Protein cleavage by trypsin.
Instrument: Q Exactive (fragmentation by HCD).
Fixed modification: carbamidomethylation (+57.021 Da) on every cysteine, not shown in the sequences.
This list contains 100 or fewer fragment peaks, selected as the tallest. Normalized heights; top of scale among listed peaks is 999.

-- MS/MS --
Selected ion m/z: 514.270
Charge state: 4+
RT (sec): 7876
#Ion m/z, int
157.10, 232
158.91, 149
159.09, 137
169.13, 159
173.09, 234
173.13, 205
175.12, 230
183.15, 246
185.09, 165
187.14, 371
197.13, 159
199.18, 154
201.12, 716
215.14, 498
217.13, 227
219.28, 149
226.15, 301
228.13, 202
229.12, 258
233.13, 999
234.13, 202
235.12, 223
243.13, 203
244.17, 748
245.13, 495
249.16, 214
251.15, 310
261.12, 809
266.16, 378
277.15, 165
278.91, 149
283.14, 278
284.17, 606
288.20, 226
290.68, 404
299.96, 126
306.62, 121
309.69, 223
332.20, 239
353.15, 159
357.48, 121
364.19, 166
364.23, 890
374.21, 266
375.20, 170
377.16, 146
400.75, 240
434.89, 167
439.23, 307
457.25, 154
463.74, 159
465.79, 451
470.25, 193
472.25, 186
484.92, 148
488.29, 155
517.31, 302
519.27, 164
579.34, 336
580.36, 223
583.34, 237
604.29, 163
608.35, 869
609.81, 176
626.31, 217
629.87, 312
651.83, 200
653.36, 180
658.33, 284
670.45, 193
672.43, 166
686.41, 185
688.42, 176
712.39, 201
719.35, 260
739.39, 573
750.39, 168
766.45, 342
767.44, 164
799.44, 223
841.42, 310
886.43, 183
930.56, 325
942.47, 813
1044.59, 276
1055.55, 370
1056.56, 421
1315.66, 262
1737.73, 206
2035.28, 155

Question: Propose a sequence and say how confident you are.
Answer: ILHPFMPYITEELWHK 99%

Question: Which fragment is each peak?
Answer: Imm-W at 159.09, a(2) at 199.18, y(2)-18 at 266.16, y(2) at 284.17, b(3) at 364.23, internal-PYI at 374.21, y(10)(3+) at 439.23, y(3) at 470.25, y(8)-18(2+) at 519.27, a(5) at 580.36, y(4) at 583.34, b(5) at 608.35, y(9)(2+) at 609.81, y(10)(2+) at 658.33, y(5) at 712.39, b(6) at 739.39, y(6) at 841.42, y(7) at 942.47, y(8) at 1055.55, y(8)+i at 1056.56, y(10) at 1315.66

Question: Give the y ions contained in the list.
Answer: y2, y3, y4, y5, y6, y7, y8, y9 and y10.

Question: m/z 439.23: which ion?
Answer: m/z 439.23 is labelled y(10)(3+), which refers to the last 10 residues (PYITEELWHK), charge 3+.

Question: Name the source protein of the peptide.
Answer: Valine--tRNA ligase (valS, O67411), residues 969 to 984.